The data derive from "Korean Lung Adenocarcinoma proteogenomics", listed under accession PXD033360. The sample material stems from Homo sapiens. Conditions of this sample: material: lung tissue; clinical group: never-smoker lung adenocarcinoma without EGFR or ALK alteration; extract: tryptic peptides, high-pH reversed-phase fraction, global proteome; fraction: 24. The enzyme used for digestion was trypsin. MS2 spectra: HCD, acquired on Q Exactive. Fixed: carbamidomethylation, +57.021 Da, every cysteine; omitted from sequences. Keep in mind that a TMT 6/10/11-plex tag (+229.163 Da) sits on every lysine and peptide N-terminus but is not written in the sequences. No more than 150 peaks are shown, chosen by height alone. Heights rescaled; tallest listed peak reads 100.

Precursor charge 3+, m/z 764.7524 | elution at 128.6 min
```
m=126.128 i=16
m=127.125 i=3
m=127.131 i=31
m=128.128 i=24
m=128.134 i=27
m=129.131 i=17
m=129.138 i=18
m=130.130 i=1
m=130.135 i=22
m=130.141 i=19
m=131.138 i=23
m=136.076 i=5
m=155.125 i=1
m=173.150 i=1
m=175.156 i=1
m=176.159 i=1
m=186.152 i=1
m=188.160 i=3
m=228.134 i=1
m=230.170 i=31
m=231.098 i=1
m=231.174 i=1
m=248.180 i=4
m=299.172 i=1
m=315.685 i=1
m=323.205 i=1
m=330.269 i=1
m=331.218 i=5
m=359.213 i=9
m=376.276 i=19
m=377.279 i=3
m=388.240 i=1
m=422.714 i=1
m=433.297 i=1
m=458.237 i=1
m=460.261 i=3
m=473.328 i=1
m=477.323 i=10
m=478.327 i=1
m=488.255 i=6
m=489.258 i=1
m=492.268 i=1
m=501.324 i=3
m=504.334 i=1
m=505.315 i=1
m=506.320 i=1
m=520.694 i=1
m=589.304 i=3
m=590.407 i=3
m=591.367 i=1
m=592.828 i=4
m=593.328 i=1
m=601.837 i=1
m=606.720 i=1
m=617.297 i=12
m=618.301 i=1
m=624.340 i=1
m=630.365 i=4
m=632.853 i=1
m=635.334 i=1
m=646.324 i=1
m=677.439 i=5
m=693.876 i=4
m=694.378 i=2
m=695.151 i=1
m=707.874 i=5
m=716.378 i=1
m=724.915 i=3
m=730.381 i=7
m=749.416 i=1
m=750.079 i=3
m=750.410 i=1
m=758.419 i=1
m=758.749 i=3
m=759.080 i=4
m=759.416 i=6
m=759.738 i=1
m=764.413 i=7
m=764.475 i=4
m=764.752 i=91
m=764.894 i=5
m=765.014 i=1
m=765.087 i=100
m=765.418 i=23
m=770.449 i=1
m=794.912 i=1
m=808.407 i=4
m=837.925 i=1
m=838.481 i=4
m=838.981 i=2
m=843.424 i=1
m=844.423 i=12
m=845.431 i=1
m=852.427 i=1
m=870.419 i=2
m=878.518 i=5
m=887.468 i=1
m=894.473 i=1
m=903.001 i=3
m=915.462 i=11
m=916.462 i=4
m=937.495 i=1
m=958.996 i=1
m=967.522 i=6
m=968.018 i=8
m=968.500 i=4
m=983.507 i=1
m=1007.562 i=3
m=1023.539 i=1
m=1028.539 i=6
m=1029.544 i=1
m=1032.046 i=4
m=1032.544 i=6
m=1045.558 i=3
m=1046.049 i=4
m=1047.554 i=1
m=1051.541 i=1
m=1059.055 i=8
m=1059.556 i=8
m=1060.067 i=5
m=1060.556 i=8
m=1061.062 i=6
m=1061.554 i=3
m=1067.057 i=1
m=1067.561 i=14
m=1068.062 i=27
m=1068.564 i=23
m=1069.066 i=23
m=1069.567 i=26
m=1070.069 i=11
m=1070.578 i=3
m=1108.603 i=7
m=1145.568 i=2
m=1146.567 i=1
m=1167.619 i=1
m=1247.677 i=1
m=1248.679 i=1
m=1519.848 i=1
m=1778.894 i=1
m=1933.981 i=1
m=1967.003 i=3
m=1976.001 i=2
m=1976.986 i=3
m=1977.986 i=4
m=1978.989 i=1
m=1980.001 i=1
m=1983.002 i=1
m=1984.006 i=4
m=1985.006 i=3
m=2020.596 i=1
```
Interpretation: EEELNAIRTENSSLTK - 99%
Mods: only the fixed ones; Formula: C91[13C]8H168N24[15N]2O35; Monoisotopic mass: 2291.2374 Da; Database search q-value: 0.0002; Protein match: Kinectin (KTN1, Q86UP2); Location: 762-777; Order not shown by the fragments: N11-S12
Fragment annotation: 126.13 (reporter), 127.13 (reporter), 127.13 (reporter), 128.13 (reporter), 128.13 (reporter), 129.13 (reporter), 129.14 (reporter), 130.13 (reporter), 130.14 (reporter), 130.14 (reporter), 131.14 (reporter), 228.13 (int. LN), 230.17 (cleaved tag), 231.10 (int. TE), 231.17 (cleaved tag M+1), 299.17 (int. LNA), 331.22 (a1), 359.21 (b1), 376.28 (y1), 377.28 (y1 M+1), 460.26 (a2), 477.32 (y2), 478.33 (y2 M+1), 488.26 (b2), 489.26 (b2 M+1), 589.30 (a3), 590.41 (y3), 592.83 (b8^2+), 593.33 (b8^2+ M+1), 617.30 (b3), 618.30 (b3 M+1), 624.34 (y9-17^2+), 632.85 (y9^2+), 677.44 (y4), 707.87 (b10^2+), 724.92 (y11^2+), 730.38 (b4), 758.75 (p-18^3+), 759.08 (p-17^3+), 759.42 (p-17^3+ M+1), 764.75 (p^3+), 765.09 (p^3+ M+1), 765.42 (p^3+ M+2), 808.41 (b12^2+), 838.48 (y13^2+), 838.98 (y13^2+ M+1), 844.42 (b5), 845.43 (b5 M+1), 878.52 (y6), 887.47 (a6), 903.00 (y14^2+), 915.46 (b6), 916.46 (b6 M+1), 959.00 (b15^2+), 967.52 (y15^2+), 968.02 (y15^2+ M+1), 1007.56 (y7), 1028.54 (b7), 1029.54 (b7 M+1), 1108.60 (y8), 1167.62 (b8-17), 1247.68 (y9-17), 1248.68 (y9-17 M+1)